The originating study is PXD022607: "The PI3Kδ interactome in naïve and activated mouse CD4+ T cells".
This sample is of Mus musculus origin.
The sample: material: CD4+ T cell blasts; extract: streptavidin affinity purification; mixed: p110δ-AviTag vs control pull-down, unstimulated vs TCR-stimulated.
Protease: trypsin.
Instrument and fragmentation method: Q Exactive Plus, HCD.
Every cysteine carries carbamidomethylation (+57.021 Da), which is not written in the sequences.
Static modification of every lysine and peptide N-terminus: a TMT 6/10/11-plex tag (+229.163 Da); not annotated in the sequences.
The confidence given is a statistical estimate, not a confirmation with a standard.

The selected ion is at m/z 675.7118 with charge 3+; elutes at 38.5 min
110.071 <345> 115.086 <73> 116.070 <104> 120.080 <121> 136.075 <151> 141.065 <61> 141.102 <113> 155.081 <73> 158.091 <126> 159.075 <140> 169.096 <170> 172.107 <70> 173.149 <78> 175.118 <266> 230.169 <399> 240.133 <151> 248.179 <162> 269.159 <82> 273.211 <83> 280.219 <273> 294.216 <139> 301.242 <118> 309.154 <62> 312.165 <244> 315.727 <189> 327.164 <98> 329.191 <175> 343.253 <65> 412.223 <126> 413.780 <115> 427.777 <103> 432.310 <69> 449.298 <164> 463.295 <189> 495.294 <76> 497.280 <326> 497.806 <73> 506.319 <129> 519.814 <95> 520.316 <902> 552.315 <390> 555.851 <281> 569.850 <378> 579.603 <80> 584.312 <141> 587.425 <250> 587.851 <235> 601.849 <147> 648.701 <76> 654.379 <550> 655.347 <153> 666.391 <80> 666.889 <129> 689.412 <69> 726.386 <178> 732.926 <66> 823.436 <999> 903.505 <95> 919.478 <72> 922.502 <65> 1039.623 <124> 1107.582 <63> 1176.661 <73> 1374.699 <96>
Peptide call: KPM[+15.9949]SANVPAASPAPGR (prob. 99%)
Molecular formula: C82[13C]8H151N23[15N]2O25S
Precursor error: -5.3 ppm
Intensity explained: 47%
Backbone bonds with an ion: 11 of 15
Species: Mus musculus
Precursor neutral mass: 2024.114 Da
Matched peaks:
* 158.091 = y1-NH3
* 175.118 = y1
* 230.169 = whole tag
* 240.133 = internal PAA
* 294.216 = b1(2+)
* 312.165 = y3-NH3
* 327.164 = internal PAAS
* 329.191 = y3
* 412.223 = y9(2+)
* 495.294 = b5(2+)
* 497.280 = y5
* 552.315 = b6(2+)
* 584.312 = y6
* 587.425 = b1
* 601.849 = b7(2+)
* 654.379 = precursor-CH4SO(3+)
* 655.347 = y7
* 726.386 = y8
* 823.436 = y9
* 922.502 = y10
* 1039.623 = b6-CH4SO
* 1107.582 = y12
* 1374.699 = y15-CH4SO